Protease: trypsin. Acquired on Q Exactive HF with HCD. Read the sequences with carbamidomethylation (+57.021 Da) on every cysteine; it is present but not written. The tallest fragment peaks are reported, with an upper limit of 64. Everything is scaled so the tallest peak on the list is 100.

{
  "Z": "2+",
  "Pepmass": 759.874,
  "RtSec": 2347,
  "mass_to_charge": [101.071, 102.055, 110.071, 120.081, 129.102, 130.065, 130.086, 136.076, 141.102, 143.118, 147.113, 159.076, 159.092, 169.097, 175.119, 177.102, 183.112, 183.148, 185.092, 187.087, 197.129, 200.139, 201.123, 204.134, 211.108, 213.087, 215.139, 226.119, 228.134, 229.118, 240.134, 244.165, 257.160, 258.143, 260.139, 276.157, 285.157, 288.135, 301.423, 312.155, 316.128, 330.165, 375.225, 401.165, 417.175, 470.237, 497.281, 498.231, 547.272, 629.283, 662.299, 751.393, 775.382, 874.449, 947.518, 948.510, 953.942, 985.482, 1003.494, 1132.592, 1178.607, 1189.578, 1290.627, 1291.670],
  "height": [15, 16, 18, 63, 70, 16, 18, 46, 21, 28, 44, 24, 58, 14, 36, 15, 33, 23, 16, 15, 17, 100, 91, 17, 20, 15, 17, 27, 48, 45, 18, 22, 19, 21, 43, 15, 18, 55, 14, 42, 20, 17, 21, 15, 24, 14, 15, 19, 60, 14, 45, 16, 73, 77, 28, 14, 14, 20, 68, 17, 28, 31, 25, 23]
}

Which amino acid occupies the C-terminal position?
Lysine [K].

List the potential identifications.
EVTWEVLDGDVEK (confidence 90%)

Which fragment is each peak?
147.113	y(1)
276.157	y(2)
375.225	y(3)
547.272	y(5)
662.299	y(6)
775.382	y(7)
874.449	y(8)
1003.494	y(9)
1189.578	y(10)
1290.627	y(11)
229.118	b(2)
330.165	b(3)
129.102	y(1)-H2O
130.086	y(1)-NH3
258.143	y(2)-H2O
985.482	y(9)-H2O
211.108	b(2)-H2O
312.155	b(3)-H2O
498.231	b(4)-H2O
102.055	a(1)
201.123	a(2)
260.139	int. TW-CO
288.135	int. TW
316.128	int. WE
401.165	int. LDGD
417.175	int. TWE
159.092	immonium W

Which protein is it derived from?
La ribonucleoprotein (SSB, A0A9L0S4G1), residues 311 to 323.

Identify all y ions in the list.
y1, y2, y3, y5, y6, y7, y8, y9, y10 and y11.

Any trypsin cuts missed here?
Missed cleavages: none.